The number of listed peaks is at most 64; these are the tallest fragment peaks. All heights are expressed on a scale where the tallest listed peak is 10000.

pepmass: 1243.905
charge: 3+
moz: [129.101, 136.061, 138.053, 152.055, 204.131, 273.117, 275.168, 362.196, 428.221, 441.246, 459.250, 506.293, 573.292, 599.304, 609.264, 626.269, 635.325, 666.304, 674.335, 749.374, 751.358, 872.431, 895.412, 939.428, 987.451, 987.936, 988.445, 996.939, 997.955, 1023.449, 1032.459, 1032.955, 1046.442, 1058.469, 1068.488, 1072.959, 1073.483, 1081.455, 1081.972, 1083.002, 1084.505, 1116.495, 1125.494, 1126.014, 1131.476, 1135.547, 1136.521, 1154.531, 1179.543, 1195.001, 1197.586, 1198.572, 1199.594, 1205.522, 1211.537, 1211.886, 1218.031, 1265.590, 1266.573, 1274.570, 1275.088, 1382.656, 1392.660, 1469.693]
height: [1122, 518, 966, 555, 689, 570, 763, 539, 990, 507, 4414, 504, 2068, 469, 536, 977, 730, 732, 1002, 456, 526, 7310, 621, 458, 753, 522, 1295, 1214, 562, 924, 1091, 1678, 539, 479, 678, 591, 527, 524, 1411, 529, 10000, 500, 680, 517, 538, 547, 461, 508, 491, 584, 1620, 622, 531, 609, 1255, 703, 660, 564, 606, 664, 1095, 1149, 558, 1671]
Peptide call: KYTLENKEEGSLS[+79.9663]DTEADAVSGQLPDPTTNPSAGK
P(correct): 60%
Lower-ranked matches: KYTLENKEEGSLSDT[+79.9663]EADAVSGQLPDPTTNPSAGK (20%); KYTLENKEEGS[+79.9663]LSDTEADAVSGQLPDPTTNPSAGK (20%)
Protein match: Leucine-rich repeat-containing protein 47 (LRRC47, Q8N1G4)
Location: 508-542
Measured neutral mass: 3728.693 Da
Peak annotations for the first candidate: 129.101 (y1-H2O) | 204.131 (y2) | 273.117 (int SGQ) | 275.168 (y3) | 362.196 (y4) | 441.246 (y5-H2O) | 459.250 (y5) | 506.293 (b4) | 573.292 (y6) | 599.304 (y12++) | 626.269 (int PDPTTN) | 635.325 (b5) | 674.335 (y7) | 749.374 (b6) | 872.431 (y9) | 939.428 (b17-H3PO4++) | 987.451 (y10) | 996.939 (b18-H3PO4++) | 1032.459 (b19-H3PO4++) | 1032.955 (b19-H3PO4++ isotope) | 1072.959 (b19-NH3++) | 1081.455 (b19++) | 1081.972 (b20-H3PO4++) | 1084.505 (y11) | 1125.494 (b21-H3PO4++) | 1126.014 (b21-H3PO4++ isotope) | 1135.547 (b9) | 1197.586 (y12) | 1198.572 (y12 isotope) | 1199.594 (y12 2nd isotope) | 1218.031 (b23-H3PO4++) | 1274.570 (b24-H3PO4++) | 1275.088 (b24-H3PO4++ isotope) | 1382.656 (y14) | 1392.660 (b12) | 1469.693 (y15)

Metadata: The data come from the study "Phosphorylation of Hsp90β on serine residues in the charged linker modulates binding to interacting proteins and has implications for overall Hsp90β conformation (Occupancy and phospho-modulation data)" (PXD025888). Sample source (organism): Homo sapiens. These spectra were measured on Orbitrap Fusion.